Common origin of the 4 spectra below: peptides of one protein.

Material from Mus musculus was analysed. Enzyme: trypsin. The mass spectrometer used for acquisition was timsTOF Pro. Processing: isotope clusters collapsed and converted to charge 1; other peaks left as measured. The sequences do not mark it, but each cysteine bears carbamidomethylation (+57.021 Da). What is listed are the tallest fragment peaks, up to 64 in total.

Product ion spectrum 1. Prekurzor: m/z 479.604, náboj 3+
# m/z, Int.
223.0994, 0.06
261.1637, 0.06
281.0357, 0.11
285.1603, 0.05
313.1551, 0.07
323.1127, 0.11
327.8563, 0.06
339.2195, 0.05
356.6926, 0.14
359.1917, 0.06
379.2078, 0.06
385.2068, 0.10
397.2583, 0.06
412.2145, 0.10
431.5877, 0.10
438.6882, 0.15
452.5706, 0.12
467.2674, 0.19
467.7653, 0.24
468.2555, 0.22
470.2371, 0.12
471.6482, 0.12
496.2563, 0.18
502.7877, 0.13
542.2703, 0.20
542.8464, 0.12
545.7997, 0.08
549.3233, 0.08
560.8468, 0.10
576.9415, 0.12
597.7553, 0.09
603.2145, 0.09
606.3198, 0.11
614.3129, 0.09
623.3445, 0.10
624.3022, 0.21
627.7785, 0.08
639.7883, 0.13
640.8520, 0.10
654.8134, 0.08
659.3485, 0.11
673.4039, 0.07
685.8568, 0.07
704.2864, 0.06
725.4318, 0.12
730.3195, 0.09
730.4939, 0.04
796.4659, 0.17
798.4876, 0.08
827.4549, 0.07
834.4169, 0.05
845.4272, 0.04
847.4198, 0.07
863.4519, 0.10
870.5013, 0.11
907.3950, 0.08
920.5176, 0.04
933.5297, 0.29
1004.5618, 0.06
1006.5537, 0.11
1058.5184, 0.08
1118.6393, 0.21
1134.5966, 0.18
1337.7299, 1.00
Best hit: VGYLAHAIHQVTK [very high]
Annotated peaks: 356.6926 -> b7^2, 379.2078 -> int IHQ, 467.2674 -> y8^2, 502.7877 -> y9^2, 545.7997 -> b10^2, 640.8520 -> y11^2, 725.4318 -> y6, 796.4659 -> y7, 933.5297 -> y8, 1004.5618 -> y9, 1337.7299 -> y12

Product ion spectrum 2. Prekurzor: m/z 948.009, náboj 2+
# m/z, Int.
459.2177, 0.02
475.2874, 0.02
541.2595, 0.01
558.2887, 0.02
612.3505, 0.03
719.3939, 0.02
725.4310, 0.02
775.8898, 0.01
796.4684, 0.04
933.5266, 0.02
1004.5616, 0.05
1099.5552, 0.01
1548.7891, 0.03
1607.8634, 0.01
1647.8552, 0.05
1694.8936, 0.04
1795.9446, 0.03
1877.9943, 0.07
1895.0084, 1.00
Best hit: VTSGNVGYLAHAIHQVTK [very high]
Annotated peaks: 459.2177 -> b5, 475.2874 -> y4, 541.2595 -> b6-NH3, 558.2887 -> b6, 612.3505 -> y5, 725.4310 -> y6, 796.4684 -> y7, 933.5266 -> y8, 1004.5616 -> y9, 1099.5552 -> b11, 1548.7891 -> b15, 1607.8634 -> y15, 1647.8552 -> b16, 1694.8936 -> y16, 1795.9446 -> y17, 1895.0084 -> prec

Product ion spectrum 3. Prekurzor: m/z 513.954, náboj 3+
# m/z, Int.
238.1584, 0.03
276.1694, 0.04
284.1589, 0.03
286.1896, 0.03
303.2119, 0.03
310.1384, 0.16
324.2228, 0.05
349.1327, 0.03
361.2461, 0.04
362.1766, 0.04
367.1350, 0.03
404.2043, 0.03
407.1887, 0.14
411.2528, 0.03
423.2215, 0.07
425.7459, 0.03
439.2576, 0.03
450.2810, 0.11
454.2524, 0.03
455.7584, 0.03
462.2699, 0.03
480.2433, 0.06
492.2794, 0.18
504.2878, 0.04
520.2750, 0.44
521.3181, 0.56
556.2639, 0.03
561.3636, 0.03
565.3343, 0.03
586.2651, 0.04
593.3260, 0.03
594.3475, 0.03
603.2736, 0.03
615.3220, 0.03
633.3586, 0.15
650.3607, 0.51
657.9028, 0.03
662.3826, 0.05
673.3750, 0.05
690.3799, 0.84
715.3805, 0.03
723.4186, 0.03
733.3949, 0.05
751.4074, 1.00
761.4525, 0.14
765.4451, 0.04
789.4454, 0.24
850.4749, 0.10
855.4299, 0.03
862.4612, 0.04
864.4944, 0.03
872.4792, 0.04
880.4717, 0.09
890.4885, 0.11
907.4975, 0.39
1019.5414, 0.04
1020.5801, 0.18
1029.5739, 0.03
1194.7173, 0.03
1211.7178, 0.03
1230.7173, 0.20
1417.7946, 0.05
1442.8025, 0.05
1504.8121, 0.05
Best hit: PPDPILGVTEAFKR [very high]
Annotated peaks: 276.1694 -> int FK, 286.1896 -> y2-NH3, 303.2119 -> y2, 310.1384 -> b3, 407.1887 -> b4, 423.2215 -> int PDPI, 425.7459 -> y7^2, 450.2810 -> y3, 454.2524 -> y8^2, 492.2794 -> a5, 504.2878 -> y4-NH3, 520.2750 -> b5, 521.3181 -> y4, 593.3260 -> int PDPILG, 633.3586 -> b6, 650.3607 -> y5, 662.3826 -> a7, 673.3750 -> y12^2, 690.3799 -> b7, 733.3949 -> y6-H2O, 751.4074 -> y6, 761.4525 -> a8, 789.4454 -> b8, 850.4749 -> y7, 872.4792 -> b9-H2O, 890.4885 -> b9, 907.4975 -> y8, 1019.5414 -> b10, 1020.5801 -> y9, 1230.7173 -> y11, 1442.8025 -> y13

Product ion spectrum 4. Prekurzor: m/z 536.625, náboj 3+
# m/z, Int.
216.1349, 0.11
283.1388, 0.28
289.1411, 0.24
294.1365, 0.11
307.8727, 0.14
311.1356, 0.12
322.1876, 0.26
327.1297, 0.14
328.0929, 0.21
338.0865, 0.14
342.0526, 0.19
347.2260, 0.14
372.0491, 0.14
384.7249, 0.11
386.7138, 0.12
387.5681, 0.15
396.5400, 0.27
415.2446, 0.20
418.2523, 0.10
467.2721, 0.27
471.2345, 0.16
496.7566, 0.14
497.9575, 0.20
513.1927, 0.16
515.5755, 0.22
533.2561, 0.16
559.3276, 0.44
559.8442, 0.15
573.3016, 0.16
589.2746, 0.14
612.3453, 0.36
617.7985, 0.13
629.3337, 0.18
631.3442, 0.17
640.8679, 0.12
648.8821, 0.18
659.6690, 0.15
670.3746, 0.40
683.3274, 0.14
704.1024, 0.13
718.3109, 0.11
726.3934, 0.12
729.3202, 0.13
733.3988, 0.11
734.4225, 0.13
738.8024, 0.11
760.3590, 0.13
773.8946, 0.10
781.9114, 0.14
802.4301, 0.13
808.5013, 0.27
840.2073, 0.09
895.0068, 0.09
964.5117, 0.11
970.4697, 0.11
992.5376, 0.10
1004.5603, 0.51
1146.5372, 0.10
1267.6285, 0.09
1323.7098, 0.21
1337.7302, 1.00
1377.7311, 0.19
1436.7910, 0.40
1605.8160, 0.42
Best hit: GNVGYLAHAIHQVTK [very high]
Annotated peaks: 311.1356 -> b4-NH3, 322.1876 -> int LAH, 347.2260 -> y3, 467.2721 -> y8^2, 559.3276 -> y10^2, 612.3453 -> y5, 640.8679 -> y11^2, 1004.5603 -> y9, 1337.7302 -> y12, 1436.7910 -> y13

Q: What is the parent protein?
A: Aspartate aminotransferase, mitochondrial (Got2, P05202).

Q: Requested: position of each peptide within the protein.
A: PPDPILGVTEAFKR (40-53), VTSGNVGYLAHAIHQVTK (413-430), GNVGYLAHAIHQVTK (416-430), VGYLAHAIHQVTK (418-430).

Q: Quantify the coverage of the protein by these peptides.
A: Coverage 7% (32/430 residues).